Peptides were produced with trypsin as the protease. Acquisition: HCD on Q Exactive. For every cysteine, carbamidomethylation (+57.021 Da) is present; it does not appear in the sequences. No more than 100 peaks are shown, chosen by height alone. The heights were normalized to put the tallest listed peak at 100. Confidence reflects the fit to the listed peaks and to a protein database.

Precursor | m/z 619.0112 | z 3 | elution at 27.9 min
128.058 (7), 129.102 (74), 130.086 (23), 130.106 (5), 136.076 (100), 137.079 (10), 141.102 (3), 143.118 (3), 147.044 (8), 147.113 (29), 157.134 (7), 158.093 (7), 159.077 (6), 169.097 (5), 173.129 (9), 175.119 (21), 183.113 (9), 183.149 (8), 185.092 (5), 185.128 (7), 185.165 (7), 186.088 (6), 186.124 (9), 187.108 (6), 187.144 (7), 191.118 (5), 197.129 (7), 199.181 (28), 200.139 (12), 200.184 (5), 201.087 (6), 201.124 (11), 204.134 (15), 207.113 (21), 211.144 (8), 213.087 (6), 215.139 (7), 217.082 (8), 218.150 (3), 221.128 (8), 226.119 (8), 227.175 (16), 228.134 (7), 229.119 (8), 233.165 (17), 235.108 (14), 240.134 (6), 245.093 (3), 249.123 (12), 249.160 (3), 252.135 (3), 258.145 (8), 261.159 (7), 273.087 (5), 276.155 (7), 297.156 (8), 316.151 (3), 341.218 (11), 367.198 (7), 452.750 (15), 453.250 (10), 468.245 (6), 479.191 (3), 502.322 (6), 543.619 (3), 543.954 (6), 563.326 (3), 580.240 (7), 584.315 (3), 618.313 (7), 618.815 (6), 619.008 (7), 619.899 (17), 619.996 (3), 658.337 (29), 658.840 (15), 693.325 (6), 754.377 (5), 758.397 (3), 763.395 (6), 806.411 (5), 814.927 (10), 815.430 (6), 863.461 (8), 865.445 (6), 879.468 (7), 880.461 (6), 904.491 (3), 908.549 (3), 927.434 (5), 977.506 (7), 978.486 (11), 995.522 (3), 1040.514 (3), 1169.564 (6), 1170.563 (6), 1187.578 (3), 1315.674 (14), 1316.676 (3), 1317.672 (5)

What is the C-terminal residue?
Lysine [K].

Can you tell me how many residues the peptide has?
Its length is 16 residues.

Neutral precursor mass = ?
Neutral mass: 1854.012 Da; formula: (m/z − 1.00728) × 3.

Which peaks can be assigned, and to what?
y1-H2O 129.102, y1-NH3 130.086, y1-H2O 13C 130.106, y1 147.113, a2 199.181, a2 13C 200.184, b2 227.175, y2-H2O 258.145, y2 276.155, int. PAQ 297.156, b3 341.218, y7++ 452.750, y7++ 13C 453.250, y4 502.322, y14+++ 543.619, p+++ 619.008, y11++ 658.337, y11++ 13C 658.840, y14-NH3++ 806.411, y14++ 814.927, y14++ 13C 815.430, y7 904.491, y11 1315.674, y11 13C 1316.676

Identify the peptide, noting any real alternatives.
LLNAKPAQDMRDLLEK
Confidence: 99%